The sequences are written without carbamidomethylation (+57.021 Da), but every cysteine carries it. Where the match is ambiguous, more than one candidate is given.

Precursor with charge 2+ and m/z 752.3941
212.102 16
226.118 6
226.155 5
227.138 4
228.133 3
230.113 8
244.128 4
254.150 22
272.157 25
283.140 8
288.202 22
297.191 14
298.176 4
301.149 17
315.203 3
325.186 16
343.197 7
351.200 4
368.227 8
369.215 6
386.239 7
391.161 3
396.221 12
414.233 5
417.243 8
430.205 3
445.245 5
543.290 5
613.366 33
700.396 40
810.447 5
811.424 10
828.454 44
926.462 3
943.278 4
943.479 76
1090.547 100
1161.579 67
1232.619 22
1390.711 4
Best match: LGTAAFDQSPVELR, probability 0.99
Chemical formula: C66H106N18O22; Intensity explained: 89%; Bonds covered: 9 of 13; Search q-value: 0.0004; Protein match: Phycobilisome 32.3 kDa linker polypeptide, phycocyanin-associated, rod (cpcC, Q05237); Residues: 10-23; Residues whose order the peaks leave open: L1-T3, P10-V11, L13-R14
Ions assigned: 288.202 y2, 417.243 y3, 613.366 y5, 700.396 y6, 828.454 y7, 943.479 y8, 1090.547 y9, 1161.579 y10, 1232.619 y11, 272.157 b3, 343.197 b4, 414.233 b5, 810.447 y7-18, 811.424 y7-17, 926.462 y8-17, 254.150 b3-18, 325.186 b4-18, 396.221 b5-18, 543.290 b6-18, 315.203 a4, 386.239 a5, 212.102 int. GTA-18, 226.118 int. TAA-18, 230.113 int. GTA, 244.128 int. TAA, 301.149 int. GTAA, 391.161 int. FDQ

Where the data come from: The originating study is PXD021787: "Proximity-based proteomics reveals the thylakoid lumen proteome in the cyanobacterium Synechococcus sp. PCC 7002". Organisms in this study: Synechococcus sp. and Picosynechococcus sp. PCC 7002. The sample: strain: PCC 7002; material: cells; medium: A+ medium, 37 °C, continuous light; treatment: biotin-phenol 2.5 mM 30 min then H2O2 10 mM 1 min (APEX2 labelling); extract: streptavidin enrichment of biotinylated proteins, on-bead trypsin digest. The digest was prepared with trypsin. Spectra from Q Exactive HF-X. Fragments with a clear isotope pattern were recalculated as singly charged ions.